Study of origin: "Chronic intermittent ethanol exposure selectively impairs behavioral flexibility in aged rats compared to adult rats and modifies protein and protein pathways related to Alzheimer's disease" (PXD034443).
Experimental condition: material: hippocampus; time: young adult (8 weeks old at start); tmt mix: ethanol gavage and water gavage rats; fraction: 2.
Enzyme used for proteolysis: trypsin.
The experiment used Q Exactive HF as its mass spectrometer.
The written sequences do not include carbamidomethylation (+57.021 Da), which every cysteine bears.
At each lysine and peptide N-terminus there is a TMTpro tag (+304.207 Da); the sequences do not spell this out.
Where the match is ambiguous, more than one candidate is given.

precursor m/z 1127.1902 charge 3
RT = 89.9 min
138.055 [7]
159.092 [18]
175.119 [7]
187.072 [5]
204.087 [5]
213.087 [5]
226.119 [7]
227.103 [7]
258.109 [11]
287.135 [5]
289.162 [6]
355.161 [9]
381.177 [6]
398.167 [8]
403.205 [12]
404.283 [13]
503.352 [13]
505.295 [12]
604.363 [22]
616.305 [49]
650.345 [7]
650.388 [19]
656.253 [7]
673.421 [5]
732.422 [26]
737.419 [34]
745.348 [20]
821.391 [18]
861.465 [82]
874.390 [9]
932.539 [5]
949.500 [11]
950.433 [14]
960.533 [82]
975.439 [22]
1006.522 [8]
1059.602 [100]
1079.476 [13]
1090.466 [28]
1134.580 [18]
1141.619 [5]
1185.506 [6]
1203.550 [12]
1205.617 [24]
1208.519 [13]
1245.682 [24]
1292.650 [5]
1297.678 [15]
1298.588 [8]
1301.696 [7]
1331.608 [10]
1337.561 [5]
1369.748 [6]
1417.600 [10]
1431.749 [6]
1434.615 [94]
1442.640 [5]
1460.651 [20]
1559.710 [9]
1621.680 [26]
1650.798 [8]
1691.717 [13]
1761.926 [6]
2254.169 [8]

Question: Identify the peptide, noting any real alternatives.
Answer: AEVQEVVWGEGAEAGEPEEEEGDFVNGGR - 99%

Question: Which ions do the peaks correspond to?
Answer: 175.119 -> y1, 289.162 -> y3, 403.205 -> y4, 821.391 -> y8, 950.433 -> y9, 1079.476 -> y10, 1208.519 -> y11, 1337.561 -> y12, 1434.615 -> y13, 1691.717 -> y16, 505.295 -> b2, 604.363 -> b3, 732.422 -> b4, 861.465 -> b5, 960.533 -> b6, 1059.602 -> b7, 1245.682 -> b8, 1431.749 -> b10, 1417.600 -> y13-NH3, 932.539 -> a6, 187.072 -> int(GE), 227.103 -> int(EP), 258.109 -> int(QE), 355.161 -> int(AGEP), 159.092 -> imm. W